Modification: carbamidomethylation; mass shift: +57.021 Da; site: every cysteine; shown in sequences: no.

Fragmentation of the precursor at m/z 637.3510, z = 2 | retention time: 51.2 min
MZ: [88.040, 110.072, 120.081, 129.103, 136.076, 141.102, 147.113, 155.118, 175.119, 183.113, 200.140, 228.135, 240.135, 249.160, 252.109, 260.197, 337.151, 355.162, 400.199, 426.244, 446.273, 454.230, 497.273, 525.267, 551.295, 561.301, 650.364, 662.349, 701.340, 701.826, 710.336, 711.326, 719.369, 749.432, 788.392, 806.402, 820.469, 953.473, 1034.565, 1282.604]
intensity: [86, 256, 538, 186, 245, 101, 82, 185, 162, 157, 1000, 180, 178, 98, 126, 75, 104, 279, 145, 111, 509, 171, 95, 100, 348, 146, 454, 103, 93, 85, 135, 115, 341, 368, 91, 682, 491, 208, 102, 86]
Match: [-17.0265]-QKDVAVVGYGVR (0.99)
Mods: cyclisation to pyroglutamate on the N-terminus
Error: +3.8 ppm
Backbone bonds with an ion: 7 of 11
Protein match: Alpha-2-macroglobulin family N-region (PBR_0909, D8DVA9)
Species: Segatella baroniae
Observed mass: 1272.687 Da
Stretches of unproven order: Q1-K2, G8-V11
Fragment assignments: {"D immonium": 88.040, "Y immonium": 136.076, "y_1": 175.119, "b_2": 240.135, "b_3-H2O": 337.151, "b_3": 355.162, "b_4": 454.230, "a_5": 497.273, "b_5": 525.267, "y_5": 551.295, "y_6": 650.364, "y_7": 749.432, "y_8": 820.469, "y_10": 1034.565}

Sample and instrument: The sample under study is from Segatella baroniae B14. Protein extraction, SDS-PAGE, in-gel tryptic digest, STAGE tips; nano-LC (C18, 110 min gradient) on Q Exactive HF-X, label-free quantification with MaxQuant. Sample details: strain: B14; material: cells; medium: M2-B. Enzyme: trypsin. The method of fragmentation was HCD.